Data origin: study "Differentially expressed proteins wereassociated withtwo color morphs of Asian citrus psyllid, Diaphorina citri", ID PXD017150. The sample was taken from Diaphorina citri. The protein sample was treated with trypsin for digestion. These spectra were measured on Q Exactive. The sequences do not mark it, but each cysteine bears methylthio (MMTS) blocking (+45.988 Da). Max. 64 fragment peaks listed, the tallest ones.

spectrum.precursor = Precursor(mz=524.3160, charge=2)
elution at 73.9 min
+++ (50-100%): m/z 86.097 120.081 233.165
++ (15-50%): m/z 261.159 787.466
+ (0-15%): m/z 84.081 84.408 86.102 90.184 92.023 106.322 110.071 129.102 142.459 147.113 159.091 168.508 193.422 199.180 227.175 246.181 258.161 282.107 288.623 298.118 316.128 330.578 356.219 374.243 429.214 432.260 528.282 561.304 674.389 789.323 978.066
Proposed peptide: FLLLEWVK (99%)
Mods: none
Precursor mass error: +0.9 ppm
Share of listed intensity explained: 84%
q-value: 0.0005
Protein match: Aldose reductase isoform X1 (LOC103524884, A0A1S3DUD6)
Position in protein: 325-332
Species: Diaphorina citri
Order not fixed by the main ion series: F1-L2
Marked peaks: 84.081: imm. K-NH3 | 86.097: imm. L/I | 120.081: imm. F | 129.102: y(1)-H2O | 147.113: y(1) | 159.091: imm. W | 199.180: internal LL-CO | 227.175: internal LL | 233.165: a(2) | 246.181: y(2) | 261.159: b(2) | 298.118: internal EW-H2O | 316.128: internal EW | 356.219: internal LLE | 374.243: b(3) | 429.214: internal LEW | 432.260: y(3) | 528.282: internal LEWV | 561.304: y(4) | 674.389: y(5) | 787.466: y(6)